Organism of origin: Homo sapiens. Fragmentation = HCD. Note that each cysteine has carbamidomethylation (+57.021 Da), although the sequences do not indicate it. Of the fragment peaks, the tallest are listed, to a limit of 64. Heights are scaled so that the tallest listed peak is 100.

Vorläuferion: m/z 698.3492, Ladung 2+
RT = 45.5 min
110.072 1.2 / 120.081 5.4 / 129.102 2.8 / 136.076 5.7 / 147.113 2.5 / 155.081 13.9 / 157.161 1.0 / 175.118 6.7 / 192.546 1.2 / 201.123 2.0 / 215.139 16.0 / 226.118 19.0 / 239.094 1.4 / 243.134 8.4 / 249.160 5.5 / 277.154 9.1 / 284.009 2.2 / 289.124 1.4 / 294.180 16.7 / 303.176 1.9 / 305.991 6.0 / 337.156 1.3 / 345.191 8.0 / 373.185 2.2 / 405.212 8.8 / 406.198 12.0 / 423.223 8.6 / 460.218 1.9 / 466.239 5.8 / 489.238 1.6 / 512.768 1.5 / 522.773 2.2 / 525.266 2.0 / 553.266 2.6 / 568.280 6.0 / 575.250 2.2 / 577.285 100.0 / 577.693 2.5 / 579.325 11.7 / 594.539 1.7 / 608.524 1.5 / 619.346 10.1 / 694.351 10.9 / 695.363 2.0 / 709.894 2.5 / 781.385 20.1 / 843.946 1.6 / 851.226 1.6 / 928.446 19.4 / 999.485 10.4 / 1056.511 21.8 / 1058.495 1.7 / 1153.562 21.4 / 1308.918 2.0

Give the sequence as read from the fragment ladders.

The precursor m/z of 698.3492 at charge 2+ translates to a neutral mass of 1394.684 Da.

Reading the y ions from the C-terminus, with water plus a proton (19.018) as the start:
y1 175.118: +156.100 = R
y2 303.176: +128.058 = Q
y3 466.239: +163.063 = Y
y4 579.325: +113.086 = L/I
y5 694.351: +115.026 = D
y6 781.385: +87.034 = S
y7 928.446: +147.061 = F
y8 999.485: +71.039 = A
y9 1056.511: +57.026 = G
y10 1153.562: +97.051 = P
Last y ion to MH+: 242.13 = a mass that would fit E + L/I, or K + N

Result: {242.13}PGAFSDLYQR, incomplete where a mass is shown. Mass does not tell L from I, so L stands for either.

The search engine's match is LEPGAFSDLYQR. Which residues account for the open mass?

The gap of 242.13 is LE, calculated 242.127.
Whole peptide: calculated 1394.683 Da, measured 1394.684.

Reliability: very strong, 99%
Fragment ions: y10^2+ = 577.285, y9 = 1056.511, y10 = 1153.562, y6 = 781.385, y7 = 928.446, PGA internal = 226.118, a2 = 215.139, PG internal = 155.081, y4 = 579.325, y5 = 694.351, y8 = 999.485, LY internal = 277.154, LYQ internal = 405.212, b2 = 243.134, y1 = 175.118, y10-H2O^2+ = 568.280, y3 = 466.239, Y immonium = 136.076, LY-CO internal = 249.160, F immonium = 120.081, PGAF internal = 373.185, PGAFS internal = 460.218, y2 = 303.176